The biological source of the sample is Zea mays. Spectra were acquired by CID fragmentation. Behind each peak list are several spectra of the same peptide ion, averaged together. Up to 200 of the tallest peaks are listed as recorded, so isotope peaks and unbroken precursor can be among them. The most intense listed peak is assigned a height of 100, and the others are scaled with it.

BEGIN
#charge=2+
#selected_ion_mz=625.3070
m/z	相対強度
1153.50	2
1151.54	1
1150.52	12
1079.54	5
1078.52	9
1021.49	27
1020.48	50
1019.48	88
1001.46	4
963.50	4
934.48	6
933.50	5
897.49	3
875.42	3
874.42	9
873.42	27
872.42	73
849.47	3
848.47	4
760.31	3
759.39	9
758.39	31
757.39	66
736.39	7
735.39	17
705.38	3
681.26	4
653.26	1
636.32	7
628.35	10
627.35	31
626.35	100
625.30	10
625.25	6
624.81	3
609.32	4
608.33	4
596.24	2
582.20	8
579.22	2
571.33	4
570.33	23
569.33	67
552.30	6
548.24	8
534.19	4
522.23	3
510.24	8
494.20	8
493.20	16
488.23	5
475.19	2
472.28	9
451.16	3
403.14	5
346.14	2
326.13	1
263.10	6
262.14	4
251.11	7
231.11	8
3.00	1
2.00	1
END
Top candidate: VMFDMGPPISR [99%]
Calculated mass: 1248.5995 Da
Intensity explained: 68%
Order taken from the database: M5-G6, P8-I9, S10-R11
Ions assigned:
- 262.14: y2
- 472.28: y4
- 569.33: y5
- 757.39: y7
- 872.42: y8
- 1019.48: y9
- 510.24: y9 2+
- 1150.52: y10
- 231.11: b2
- 493.20: b4
- 681.26: b6
- 552.30: y5-NH3
- 609.32: y6-NH3
- 1001.46: y9-H2O
- 475.19: b4-H2O
- 760.31: b7-H2O
- 653.26: a6
- 625.30: prec 2+
- 263.10: int(FD)
- 451.16: int(FDMG)
- 494.20: b4 13C
- 570.33: y5 13C
- 571.33: y5 13C2
- 758.39: y7 13C
- 759.39: y7 13C2
- 873.42: y8 13C
- 874.42: y8 13C2
- 875.42: y8 13C3
- 1020.48: y9 13C
- 1021.49: y9 13C2
- 1151.54: y10 13C